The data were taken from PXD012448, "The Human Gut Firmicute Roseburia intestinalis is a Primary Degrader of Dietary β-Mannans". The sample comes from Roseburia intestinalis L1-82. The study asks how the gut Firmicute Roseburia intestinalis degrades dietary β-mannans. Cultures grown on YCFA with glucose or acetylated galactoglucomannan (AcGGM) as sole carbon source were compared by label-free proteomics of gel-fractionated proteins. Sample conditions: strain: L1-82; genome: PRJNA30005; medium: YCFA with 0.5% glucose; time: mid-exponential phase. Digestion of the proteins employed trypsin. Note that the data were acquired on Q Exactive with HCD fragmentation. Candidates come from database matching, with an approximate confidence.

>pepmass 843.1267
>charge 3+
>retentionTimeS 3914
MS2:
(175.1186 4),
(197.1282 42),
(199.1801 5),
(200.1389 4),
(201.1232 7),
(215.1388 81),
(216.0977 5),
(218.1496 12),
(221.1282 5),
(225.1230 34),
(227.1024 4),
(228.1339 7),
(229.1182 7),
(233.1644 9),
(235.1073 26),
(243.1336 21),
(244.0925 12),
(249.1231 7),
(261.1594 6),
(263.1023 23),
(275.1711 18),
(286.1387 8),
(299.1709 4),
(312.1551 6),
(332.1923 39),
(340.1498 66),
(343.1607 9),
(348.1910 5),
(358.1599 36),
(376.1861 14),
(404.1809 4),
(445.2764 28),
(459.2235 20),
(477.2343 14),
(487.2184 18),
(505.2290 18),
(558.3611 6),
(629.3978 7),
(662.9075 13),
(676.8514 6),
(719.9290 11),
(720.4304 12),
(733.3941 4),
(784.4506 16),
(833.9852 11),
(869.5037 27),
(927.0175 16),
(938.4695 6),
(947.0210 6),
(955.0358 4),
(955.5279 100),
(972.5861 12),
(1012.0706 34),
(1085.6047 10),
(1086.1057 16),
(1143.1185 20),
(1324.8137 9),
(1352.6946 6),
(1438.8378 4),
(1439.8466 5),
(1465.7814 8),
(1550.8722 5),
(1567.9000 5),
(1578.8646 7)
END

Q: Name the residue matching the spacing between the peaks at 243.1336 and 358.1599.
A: Observed 115.0263, residue mass 115.0269, matched to aspartate (D).

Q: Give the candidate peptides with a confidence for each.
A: {"EIDFLGN[Deamidated]AVENPVRPFVAILGGAK": "99%"}

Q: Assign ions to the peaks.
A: 197.1282 (int. PV), 200.1389 (y2-H2O+), 201.1232 (y2-NH3+), 215.1388 (a2+), 216.0977 (int. EN-CO), 218.1496 (y2+), 225.1230 (b2-H2O+), 228.1339 (int. LGG), 229.1182 (int. ID), 233.1644 (int. FL-CO), 235.1073 (int. DF-CO), 243.1336 (b2+), 244.0925 (int. EN), 261.1594 (int. FL), 263.1023 (int. DF), 275.1711 (y3+), 286.1387 (int. LGN[Deamidated]), 299.1709 (int. LGGA), 332.1923 (y4+), 340.1498 (b3-H2O+), 343.1607 (int. VEN), 358.1599 (b3+), 376.1861 (int. IDF), 445.2764 (y5+), 477.2343 (a4+), 487.2184 (b4-H2O+), 505.2290 (b4+), 558.3611 (y6+), 629.3978 (y7+), 662.9075 (y13++), 719.9290 (y14++), 720.4304 (y14++ 13C), 784.4506 (y15++), 833.9852 (y16++), 869.5037 (y17++), 927.0175 (y18++), 947.0210 (y19-NH3++), 955.5279 (y19++), 972.5861 (y10+), 1012.0706 (y20++), 1085.6047 (y21++), 1086.1057 (y21++ 13C), 1143.1185 (y22++), 1324.8137 (y13+), 1550.8722 (y15-NH3+), 1567.9000 (y15+)

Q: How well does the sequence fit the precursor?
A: The mass error is +4.0 ppm, as the calculated m/z is 843.1234.